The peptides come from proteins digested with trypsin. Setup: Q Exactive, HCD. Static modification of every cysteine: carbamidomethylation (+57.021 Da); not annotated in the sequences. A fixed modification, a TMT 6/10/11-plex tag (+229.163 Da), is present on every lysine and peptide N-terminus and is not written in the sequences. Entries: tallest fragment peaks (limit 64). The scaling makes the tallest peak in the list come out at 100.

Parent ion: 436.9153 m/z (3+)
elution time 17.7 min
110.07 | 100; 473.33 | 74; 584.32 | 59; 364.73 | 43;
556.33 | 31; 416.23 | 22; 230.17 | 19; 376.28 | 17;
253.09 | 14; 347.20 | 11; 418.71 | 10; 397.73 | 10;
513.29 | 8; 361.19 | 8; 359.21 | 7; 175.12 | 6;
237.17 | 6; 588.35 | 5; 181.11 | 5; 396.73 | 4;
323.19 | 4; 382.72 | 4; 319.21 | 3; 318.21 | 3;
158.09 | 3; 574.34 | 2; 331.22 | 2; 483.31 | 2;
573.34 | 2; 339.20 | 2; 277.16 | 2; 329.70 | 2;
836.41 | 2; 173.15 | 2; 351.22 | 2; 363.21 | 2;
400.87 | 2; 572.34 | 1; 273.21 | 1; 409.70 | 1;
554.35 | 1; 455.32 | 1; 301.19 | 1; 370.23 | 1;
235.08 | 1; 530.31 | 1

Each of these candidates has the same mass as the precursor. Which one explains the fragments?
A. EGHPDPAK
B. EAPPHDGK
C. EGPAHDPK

Candidate C.

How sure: 0.99
Fragment matches: immonium H at 110.07 | y2 at 473.33 | b4 at 584.32 | a4 at 556.33 | b2 at 416.23 | whole tag at 230.17 | y1 at 376.28 | HD internal at 253.09 | b6²⁺ at 418.71 | b3 at 513.29 | b5²⁺ at 361.19 | b1 at 359.21 | y2²⁺ at 237.17 | y3 at 588.35 | a1 at 331.22 | b6 at 836.41 | y4²⁺ at 363.21 | b6-H2O²⁺ at 409.70 | y2-H2O at 455.32